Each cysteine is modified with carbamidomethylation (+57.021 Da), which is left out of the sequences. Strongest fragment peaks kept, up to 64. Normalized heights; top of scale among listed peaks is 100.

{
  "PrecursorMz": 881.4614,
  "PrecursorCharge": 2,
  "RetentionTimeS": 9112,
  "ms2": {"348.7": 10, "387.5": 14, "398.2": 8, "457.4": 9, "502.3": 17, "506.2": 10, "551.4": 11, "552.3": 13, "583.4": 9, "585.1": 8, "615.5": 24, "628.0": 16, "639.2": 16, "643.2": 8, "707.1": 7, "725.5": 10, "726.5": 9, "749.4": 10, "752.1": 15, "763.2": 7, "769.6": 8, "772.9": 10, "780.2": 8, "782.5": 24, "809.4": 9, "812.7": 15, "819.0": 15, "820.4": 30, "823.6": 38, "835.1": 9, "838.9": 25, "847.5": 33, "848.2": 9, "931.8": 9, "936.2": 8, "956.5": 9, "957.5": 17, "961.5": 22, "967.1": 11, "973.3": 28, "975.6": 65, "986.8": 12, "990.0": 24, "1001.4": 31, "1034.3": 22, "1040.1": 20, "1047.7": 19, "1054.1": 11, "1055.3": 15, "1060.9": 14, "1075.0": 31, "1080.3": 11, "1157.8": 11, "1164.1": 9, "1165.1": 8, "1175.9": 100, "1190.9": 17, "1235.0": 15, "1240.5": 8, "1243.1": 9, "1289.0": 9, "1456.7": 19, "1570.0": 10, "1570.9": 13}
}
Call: QEESITVQTMIDVLR (prob. 99%)
Mods: none | Calculated monoisotopic mass: 1760.8978 Da | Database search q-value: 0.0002 | Protein: Secernin-1 (SCRN1, P83939) | Taxon: Bos taurus | Precursor neutral mass: 1760.908 Da
Matched peaks:
| m/z | ion |
|---|---|
| 387.5 | y3 |
| 502.3 | y4 |
| 615.5 | y5 |
| 847.5 | y7 |
| 975.6 | y8 |
| 1175.9 | y10 |
| 1157.8 | y10-H2O |
| 769.6 | b7-H2O |
| 1456.7 | b13-H2O |

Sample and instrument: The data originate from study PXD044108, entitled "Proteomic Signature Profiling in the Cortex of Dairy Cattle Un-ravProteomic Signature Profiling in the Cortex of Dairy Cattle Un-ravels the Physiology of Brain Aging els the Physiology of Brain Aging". Source species: Bos taurus. Sample details: material: brain cortex; health: healthy; treatment: adult (7-12 years). The enzyme used for digestion was trypsin. Instrument used: LTQ Orbitrap. Fragmentation used: CID. Fragments were measured at unit resolution, so match them within 0.5 m/z.